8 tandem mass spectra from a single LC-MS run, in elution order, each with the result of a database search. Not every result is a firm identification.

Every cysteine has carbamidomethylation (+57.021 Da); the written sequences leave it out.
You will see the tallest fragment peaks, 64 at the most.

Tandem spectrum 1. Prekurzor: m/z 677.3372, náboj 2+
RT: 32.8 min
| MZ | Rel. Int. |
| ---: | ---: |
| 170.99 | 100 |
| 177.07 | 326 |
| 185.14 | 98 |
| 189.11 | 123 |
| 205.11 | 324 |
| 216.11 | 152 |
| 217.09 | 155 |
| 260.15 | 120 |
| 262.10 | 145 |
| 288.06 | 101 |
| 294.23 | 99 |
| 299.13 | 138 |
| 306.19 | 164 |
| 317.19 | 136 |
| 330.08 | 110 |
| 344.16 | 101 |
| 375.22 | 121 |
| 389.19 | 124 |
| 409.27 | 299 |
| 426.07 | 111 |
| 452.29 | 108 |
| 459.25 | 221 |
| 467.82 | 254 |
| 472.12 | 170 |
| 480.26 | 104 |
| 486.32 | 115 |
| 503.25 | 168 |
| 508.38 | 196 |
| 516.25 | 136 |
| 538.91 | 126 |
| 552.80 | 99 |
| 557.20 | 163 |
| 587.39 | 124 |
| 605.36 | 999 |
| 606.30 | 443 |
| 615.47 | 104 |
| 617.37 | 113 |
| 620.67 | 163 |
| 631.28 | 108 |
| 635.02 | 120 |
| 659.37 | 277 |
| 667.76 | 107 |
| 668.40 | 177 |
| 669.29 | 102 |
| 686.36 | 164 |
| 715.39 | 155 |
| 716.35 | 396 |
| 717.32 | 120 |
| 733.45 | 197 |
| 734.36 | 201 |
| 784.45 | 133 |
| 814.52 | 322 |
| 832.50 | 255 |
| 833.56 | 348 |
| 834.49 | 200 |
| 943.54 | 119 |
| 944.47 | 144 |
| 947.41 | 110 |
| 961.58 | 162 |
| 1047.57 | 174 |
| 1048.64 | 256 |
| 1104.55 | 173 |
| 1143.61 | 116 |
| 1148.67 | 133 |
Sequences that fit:
1. GFTSQVQ[Deamidated]PVFDK, moderate
2. GFTSQ[Deamidated]VQPVFDK, very low
Positional isomers that this scan does not fully resolve.
Identified fragments for the leading candidate: 605.36 (y5); 606.30 (y5 iso1); 833.56 (y7); 177.07 (a2); 205.11 (b2); 409.27 (y3); 1048.64 (y9); 734.36 (y6); 834.49 (y7 iso1); 508.38 (y4); 668.40 (prec-H2O²⁺); 503.25 (b5-H2O); 306.19 (b3); 961.58 (y8); 262.10 (y2); 587.39 (y5-H2O); 375.22 (b4-H2O); 943.54 (y8-H2O)

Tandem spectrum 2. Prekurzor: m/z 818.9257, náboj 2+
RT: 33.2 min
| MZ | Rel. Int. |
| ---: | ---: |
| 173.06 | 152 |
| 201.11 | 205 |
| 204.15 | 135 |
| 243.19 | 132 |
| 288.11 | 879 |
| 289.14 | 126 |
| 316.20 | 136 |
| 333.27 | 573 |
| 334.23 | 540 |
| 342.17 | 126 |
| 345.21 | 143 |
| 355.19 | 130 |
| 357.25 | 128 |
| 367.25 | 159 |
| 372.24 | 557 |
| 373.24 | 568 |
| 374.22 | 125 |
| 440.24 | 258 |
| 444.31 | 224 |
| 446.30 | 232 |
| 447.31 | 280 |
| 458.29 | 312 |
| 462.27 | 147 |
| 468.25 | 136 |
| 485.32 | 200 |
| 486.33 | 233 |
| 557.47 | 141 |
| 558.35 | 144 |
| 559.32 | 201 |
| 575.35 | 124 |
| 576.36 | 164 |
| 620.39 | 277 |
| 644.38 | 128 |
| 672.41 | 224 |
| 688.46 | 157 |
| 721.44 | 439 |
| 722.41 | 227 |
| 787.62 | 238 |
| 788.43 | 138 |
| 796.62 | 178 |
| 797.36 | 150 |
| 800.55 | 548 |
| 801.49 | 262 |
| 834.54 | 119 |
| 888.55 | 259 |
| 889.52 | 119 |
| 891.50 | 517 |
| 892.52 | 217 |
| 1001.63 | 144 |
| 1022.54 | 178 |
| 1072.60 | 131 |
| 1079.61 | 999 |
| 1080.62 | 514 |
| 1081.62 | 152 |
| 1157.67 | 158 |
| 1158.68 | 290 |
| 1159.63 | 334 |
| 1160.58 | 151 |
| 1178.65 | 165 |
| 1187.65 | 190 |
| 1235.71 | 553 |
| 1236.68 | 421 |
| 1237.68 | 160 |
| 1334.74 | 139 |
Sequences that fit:
1. TADIGVGMGITGTDVTK via the M+1 peak, high
Share of listed intensity explained: 46%
Identified fragments: 1079.61 (y11); 288.11 (b3); 373.24 (a4); 1235.71 (y13); 891.50 (y9); 1080.62 (y11 iso1); 721.44 (y7); 1236.68 (y13 iso1); 458.29 (b5); 620.39 (y6); 440.24 (b5-H2O); 446.30 (y9²⁺); 722.41 (y7 iso1); 444.31 (y4-H2O); 892.52 (y9 iso1); 1022.54 (y10); 1178.65 (y12); 173.06 (b2); 462.27 (y4); 557.47 (b6); 834.54 (y8)

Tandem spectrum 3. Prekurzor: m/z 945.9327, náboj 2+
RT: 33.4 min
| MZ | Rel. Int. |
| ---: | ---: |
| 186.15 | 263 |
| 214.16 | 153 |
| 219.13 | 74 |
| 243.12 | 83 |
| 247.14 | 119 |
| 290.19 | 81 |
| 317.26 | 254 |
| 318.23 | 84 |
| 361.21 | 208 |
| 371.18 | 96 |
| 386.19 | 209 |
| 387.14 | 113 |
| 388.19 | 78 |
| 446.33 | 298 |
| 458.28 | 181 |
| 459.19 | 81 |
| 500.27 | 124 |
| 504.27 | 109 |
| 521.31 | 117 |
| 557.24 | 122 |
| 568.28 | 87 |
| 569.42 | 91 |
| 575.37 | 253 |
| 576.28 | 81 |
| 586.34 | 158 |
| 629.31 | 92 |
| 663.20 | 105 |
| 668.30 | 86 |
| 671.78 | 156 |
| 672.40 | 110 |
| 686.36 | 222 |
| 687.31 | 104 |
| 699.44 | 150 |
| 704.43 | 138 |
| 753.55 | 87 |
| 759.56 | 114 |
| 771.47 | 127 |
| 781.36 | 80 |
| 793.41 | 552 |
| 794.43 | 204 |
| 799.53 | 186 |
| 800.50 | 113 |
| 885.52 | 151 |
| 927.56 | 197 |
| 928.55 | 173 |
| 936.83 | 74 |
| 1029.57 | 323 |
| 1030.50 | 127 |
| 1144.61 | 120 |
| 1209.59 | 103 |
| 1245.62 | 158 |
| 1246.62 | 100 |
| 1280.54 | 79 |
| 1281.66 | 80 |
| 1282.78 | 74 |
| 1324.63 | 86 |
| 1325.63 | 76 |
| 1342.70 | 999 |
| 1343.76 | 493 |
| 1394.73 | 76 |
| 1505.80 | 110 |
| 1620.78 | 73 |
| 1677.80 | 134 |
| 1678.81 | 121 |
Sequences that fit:
1. NVGDYPTDGSWIQGPER, very high
Mass error: -1.9 ppm | Share of listed intensity explained: 48% | Specificity: one end was not made by the enzyme
Identified fragments: 1342.70 (y12); 1343.76 (y12 iso1); 1029.57 (y9); 186.15 (a2); 386.19 (b4); 458.28 (y4); 1245.62 (y11); 586.34 (y5); 671.78 (y12²⁺); 214.16 (b2); 885.52 (y7); 699.44 (y6); 1677.80 (y15); 1030.50 (y9 iso1); 1678.81 (y15 iso1); 1144.61 (y10); 521.31 (a5); 1505.80 (y13); 1246.62 (y11 iso1); 629.31 (b6-NH3); 568.28 (y5-H2O); 753.55 (y13²⁺); 1324.63 (y12-H2O); 243.12 (a3); 936.83 (prec-H2O²⁺); 1620.78 (y14)

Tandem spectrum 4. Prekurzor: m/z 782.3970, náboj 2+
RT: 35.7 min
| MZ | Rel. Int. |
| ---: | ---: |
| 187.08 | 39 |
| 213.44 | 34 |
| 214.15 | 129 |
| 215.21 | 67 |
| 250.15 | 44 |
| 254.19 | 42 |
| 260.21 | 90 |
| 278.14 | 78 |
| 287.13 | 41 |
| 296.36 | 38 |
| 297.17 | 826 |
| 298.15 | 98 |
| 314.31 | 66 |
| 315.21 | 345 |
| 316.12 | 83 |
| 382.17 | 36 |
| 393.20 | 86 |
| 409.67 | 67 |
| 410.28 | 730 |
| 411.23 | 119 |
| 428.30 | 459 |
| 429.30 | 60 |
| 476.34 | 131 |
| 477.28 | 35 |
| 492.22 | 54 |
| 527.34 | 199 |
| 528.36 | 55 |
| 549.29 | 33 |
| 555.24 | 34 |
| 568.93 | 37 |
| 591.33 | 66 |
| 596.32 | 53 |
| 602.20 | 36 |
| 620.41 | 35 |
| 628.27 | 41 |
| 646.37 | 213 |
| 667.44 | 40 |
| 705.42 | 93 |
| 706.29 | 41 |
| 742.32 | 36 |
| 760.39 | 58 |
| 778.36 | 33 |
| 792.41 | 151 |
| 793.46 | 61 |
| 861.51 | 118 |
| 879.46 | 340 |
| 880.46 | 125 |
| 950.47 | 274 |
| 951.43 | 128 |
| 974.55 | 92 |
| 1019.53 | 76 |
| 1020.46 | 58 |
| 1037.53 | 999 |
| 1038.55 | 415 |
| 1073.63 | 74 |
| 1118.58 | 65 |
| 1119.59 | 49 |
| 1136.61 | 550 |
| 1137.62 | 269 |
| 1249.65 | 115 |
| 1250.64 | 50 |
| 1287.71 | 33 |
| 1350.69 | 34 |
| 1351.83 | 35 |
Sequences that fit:
1. [Carbamyl]-GITLVSASSNDSELK, high
Mass error: +0.4 ppm | Share of listed intensity explained: 82%
Identified fragments: 1037.53 (y10); 297.17 (b3-H2O); 410.28 (b4-H2O); 1136.61 (y11); 428.30 (b4); 1038.55 (y10 iso1); 315.21 (b3); 879.46 (y8); 950.47 (y9); 1137.62 (y11 iso1); 527.34 (b5); 792.41 (y7); 476.34 (y4); 214.15 (b2); 951.43 (y9 iso1); 880.46 (y8 iso1); 411.23 (b4-H2O iso1); 861.51 (y8-H2O); 1249.65 (y12); 705.42 (y6); 260.21 (y2); 1019.53 (y10-H2O); 591.33 (y5); 1118.58 (y11-H2O); 793.46 (y7 iso1); 429.30 (b4 iso1); 528.36 (b5 iso1); 596.32 (b6-H2O); 1250.64 (y12 iso1); 706.29 (y6 iso1); 287.13 (a3); 667.44 (b7-H2O); 568.93 (y11²⁺); 477.28 (y4 iso1); 1351.83 (y13 iso1); 1350.69 (y13); 1287.71 (b13-NH3)

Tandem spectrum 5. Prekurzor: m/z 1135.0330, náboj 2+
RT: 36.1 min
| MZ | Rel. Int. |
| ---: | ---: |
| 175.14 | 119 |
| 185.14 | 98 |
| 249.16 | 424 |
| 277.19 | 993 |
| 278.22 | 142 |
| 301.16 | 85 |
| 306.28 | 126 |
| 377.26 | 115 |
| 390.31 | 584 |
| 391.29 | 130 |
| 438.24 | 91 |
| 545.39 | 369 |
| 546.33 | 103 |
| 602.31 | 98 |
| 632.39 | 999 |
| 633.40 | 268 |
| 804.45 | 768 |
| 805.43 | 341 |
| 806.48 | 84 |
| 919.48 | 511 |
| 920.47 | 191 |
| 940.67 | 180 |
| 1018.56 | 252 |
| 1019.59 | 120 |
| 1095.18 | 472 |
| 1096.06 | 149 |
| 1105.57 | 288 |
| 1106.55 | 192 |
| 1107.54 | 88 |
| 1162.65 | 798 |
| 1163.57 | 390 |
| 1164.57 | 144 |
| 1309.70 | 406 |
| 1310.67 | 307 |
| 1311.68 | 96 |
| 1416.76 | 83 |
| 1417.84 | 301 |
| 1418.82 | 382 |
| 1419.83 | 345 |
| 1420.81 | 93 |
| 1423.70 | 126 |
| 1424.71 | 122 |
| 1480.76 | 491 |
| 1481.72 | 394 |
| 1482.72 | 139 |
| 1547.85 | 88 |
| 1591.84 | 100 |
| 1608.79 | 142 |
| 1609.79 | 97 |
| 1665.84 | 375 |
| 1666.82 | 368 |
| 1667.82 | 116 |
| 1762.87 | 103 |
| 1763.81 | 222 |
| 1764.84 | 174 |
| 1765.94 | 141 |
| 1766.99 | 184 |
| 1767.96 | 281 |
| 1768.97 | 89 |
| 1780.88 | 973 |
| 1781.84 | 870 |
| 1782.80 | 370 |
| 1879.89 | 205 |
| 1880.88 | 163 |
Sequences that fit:
1. YLLVN[Deamidated]GQGNFGSVDGDSPAAMR, moderate
2. YLLVNGQGN[Deamidated]FGSVDGDSPAAMR, very low
Positional isomers that this scan does not fully resolve.
Identified fragments for the leading candidate: 632.39 (y6); 277.19 (b2); 1780.88 (y18); 1781.84 (y18 iso1); 1162.65 (y12); 804.45 (y8); 390.31 (b3); 919.48 (y9); 1480.76 (y15); 249.16 (a2); 1309.70 (y13); 1481.72 (y15 iso1); 1163.57 (y12 iso1); 1665.84 (y17); 545.39 (y5); 1666.82 (y17 iso1); 805.43 (y8 iso1); 1310.67 (y13 iso1); 1105.57 (y11); 633.40 (y6 iso1); 1018.56 (y10); 1763.81 (y18-NH3); 1879.89 (y19); 1106.55 (y11 iso1); 920.47 (y9 iso1); 940.67 (y19²⁺); 1764.84 (y18-NH3 iso1); 1880.88 (y19 iso1); 1608.79 (y16); 391.29 (b3 iso1); 1423.70 (y14); 306.28 (y2); 1424.71 (y14 iso1); 1019.59 (y10 iso1); 175.14 (y1); 377.26 (y3); 1762.87 (y18-H2O); 546.33 (y5 iso1); 1591.84 (y16-NH3); 1609.79 (y16 iso1)

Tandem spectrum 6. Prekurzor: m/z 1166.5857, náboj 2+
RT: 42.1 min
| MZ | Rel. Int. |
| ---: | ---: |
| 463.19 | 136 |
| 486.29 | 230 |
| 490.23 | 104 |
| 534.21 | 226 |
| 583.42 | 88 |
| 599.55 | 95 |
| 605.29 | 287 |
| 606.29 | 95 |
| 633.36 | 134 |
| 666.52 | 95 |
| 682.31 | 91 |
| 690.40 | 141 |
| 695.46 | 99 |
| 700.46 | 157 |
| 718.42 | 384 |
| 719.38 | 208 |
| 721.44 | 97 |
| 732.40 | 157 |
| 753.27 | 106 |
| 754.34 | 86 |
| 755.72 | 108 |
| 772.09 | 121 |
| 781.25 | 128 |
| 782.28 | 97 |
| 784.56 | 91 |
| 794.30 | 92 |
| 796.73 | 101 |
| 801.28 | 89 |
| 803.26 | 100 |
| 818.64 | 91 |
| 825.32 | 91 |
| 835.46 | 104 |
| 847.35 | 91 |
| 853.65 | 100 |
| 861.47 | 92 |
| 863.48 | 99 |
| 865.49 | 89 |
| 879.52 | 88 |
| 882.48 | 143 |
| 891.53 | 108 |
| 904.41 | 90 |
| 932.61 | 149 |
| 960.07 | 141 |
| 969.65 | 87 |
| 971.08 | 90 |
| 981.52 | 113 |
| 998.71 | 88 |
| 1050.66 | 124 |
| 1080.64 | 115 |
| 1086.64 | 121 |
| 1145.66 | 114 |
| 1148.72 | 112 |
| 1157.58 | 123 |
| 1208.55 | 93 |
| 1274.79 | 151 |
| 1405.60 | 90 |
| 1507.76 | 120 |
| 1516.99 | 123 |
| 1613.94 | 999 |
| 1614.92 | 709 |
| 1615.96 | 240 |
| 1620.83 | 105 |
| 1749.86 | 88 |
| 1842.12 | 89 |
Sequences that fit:
1. TMKEDLPLEENVAEVVANAMK via the M+1 peak, very high
Share of listed intensity explained: 48%
Identified fragments: 1613.94 (y15); 1614.92 (y15 iso1); 718.42 (b6); 605.29 (b5); 534.21 (y5); 719.38 (b6 iso1); 732.40 (y7); 700.46 (b6-H2O or b12²⁺); 1274.79 (y12); 932.61 (y9); 690.40 (a6); 463.19 (y4); 633.36 (y6); 1516.99 (y14); 1145.66 (y11); 490.23 (b4); 606.29 (b5 iso1); 861.47 (y8); 1842.12 (y17)

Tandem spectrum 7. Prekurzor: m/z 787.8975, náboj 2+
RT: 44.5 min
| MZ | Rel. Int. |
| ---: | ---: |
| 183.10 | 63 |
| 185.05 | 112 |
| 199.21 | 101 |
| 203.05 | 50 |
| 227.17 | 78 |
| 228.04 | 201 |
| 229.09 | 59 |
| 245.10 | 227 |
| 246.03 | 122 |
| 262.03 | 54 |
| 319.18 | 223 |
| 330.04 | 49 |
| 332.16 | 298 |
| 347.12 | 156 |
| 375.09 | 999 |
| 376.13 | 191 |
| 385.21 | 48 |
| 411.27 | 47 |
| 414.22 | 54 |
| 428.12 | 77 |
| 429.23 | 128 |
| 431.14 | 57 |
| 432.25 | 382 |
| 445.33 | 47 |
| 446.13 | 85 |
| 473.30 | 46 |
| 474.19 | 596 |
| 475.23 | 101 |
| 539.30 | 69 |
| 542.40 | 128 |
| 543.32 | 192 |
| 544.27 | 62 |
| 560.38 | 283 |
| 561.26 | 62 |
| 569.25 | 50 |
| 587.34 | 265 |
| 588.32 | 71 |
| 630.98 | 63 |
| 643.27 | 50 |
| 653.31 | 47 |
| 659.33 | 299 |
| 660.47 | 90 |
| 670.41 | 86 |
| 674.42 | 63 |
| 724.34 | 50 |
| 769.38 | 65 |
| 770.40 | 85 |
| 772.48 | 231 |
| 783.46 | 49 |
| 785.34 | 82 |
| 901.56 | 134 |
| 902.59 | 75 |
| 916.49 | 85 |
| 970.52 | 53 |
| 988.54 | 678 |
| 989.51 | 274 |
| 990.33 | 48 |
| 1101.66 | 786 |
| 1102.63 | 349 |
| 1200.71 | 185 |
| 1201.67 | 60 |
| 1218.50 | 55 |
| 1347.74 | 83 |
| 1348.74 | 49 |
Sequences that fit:
1. [Carbamyl]-SDEVLSELVQLGDK, high
Mass error: -2.0 ppm | Share of listed intensity explained: 78%
Identified fragments: 375.09 (b3); 1101.66 (y10); 988.54 (y9); 474.19 (b4); 432.25 (y4); 1102.63 (y10 iso1); 659.33 (y6); 560.38 (y5); 989.51 (y9 iso1); 587.34 (b5); 772.48 (y7); 245.10 (y2-NH3); 319.18 (y3); 228.04 (b2-H2O); 543.32 (y5-NH3); 376.13 (b3 iso1); 1200.71 (y11); 347.12 (a3); 901.56 (y8); 542.40 (y5-H2O or y10-H2O²⁺); 475.23 (b4 iso1); 660.47 (y6 iso1); 446.13 (a4); 916.49 (b8); 785.34 (b7-H2O); 902.59 (y8 iso1); 588.32 (b5 iso1); 674.42 (b6); 544.27 (y5-NH3 iso1); 561.26 (y5 iso1); 1201.67 (y11 iso1); 414.22 (y4-H2O); 262.03 (y2); 970.52 (y9-H2O); 569.25 (b5-H2O)

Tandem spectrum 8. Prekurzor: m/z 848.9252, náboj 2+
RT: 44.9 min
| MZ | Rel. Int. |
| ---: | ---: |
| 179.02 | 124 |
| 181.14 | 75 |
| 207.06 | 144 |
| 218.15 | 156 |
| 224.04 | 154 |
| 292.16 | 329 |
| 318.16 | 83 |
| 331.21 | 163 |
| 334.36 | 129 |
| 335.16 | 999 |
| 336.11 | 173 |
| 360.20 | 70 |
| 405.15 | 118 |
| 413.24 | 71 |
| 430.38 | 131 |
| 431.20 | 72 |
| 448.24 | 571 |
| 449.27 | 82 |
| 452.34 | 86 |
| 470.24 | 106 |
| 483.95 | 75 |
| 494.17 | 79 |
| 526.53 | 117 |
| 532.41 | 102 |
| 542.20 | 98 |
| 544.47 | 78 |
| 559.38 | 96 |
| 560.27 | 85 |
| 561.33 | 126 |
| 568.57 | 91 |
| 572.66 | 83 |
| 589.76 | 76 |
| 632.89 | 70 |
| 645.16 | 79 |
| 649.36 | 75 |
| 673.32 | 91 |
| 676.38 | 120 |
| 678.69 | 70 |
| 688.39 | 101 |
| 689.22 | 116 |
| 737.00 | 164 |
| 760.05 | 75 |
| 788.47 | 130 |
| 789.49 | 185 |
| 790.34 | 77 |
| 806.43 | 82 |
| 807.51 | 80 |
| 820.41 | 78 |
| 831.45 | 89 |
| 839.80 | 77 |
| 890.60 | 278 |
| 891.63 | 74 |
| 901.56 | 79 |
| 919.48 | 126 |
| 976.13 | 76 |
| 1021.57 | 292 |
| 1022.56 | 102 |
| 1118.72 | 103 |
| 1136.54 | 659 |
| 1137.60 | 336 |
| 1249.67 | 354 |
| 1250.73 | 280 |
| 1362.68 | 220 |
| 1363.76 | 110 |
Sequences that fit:
1. [Carbamyl]-YQLLDMTTEEVLAK, high
Mass error: -1.8 ppm | Share of listed intensity explained: 61%
Identified fragments: 335.16 (b2); 1136.54 (y10); 448.24 (b3); 1249.67 (y11); 1137.60 (y10 iso1); 1021.57 (y9); 1250.73 (y11 iso1); 890.60 (y8); 1362.68 (y12); 789.49 (y7); 331.21 (y3); 218.15 (y2); 207.06 (b1); 430.38 (y4); 561.33 (b4); 179.02 (a1); 676.38 (b5); 1363.76 (y12 iso1); 1022.56 (y9 iso1); 688.39 (y6); 559.38 (y5); 318.16 (b2-NH3); 449.27 (b3 iso1); 544.47 (b4-NH3); 839.80 (prec-H2O²⁺); 891.63 (y8 iso1); 413.24 (y4-NH3)

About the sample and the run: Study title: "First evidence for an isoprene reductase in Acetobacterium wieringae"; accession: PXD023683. An anaerobic enrichment culture dominated by Acetobacterium wieringae (with a minor Comamonas sp.) was grown on H2/bicarbonate with or without isoprene to find proteins involved in isoprene reduction to methylbutene. Label-free comparative metaproteomics of replicate cultures from both conditions was combined with metagenome-assembled genomes. Experimental condition: organism: enrichment culture (Acetobacterium wieringae and Comamonas sp.); material: cells; medium: H2/bicarbonate minimal medium; treatment: isoprene; time: 10 days. Proteins were digested with trypsin. The measurements used Orbitrap Fusion Lumos as the mass spectrometer and HCD for fragmentation. The fragment scans are low resolution (about ±0.5 m/z).